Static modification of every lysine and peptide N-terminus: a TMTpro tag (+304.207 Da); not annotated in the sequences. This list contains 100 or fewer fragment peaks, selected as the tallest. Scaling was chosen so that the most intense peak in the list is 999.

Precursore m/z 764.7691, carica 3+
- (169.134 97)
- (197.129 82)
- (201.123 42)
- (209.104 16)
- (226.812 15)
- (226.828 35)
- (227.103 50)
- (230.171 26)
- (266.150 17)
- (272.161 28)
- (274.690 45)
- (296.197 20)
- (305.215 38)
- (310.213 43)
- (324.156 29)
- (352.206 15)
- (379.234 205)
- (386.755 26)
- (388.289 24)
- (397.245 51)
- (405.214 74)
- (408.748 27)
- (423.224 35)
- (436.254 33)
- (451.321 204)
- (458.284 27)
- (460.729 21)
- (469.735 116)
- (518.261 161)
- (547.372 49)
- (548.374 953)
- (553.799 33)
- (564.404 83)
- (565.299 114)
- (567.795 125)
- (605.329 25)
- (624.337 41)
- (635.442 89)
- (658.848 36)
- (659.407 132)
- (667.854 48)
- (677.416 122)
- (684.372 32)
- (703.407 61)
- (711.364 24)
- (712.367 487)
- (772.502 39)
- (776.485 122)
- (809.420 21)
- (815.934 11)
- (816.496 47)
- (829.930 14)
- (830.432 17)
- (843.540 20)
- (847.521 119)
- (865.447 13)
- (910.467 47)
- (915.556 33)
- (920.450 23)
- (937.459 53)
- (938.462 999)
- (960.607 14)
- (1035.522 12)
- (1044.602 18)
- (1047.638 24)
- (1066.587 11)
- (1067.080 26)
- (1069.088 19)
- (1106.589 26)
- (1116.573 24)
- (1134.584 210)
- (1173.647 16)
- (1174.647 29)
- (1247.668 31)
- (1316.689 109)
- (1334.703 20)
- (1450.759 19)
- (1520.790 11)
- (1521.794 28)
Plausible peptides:
* GLNNLVEEFEAHAIK (prob. 90%)
Modified residues: only the fixed ones; Molecular formula: C91[13C]14H168N22[15N]4O30; Precursor error: +3.7 ppm; Intensity explained: 11%; Cleavages seen: 10 of 14; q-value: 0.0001; Taxon: Bdellovibrio bacteriovorus; Observed mass: 2291.285 Da
Fragment matches:
305.215 cleaved tag
386.755 y4 2+
451.321 y1
564.404 y2
635.442 y3
703.407 b4
772.502 y4
816.496 b5
843.540 y5
915.556 b6
1044.602 b7
1173.647 b8
1520.790 b11
Further peaks fit a co-eluting peptide: MEFPEPVISIAVEPK, 3+, precursor 765.44. Ions: y2 548.374, b2 565.299, y3 677.416, b3 712.367, y4 776.485, b4 809.420, y5 847.521, b5 938.462, y6 960.607, b6 1035.522, y7 1047.638, b7 1134.584, b8 1247.668, b9 1334.703

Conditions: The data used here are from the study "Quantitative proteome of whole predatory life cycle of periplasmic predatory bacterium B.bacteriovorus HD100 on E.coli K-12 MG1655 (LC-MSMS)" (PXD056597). Taxon: Bdellovibrio bacteriovorus HD100. Sample conditions: strain: HD100 and K-12 MG1655; material: cell pellet; genotype: wild type; medium: Ca/HEPES buffer. The protease here was trypsin. Instrument used: Orbitrap Fusion Lumos.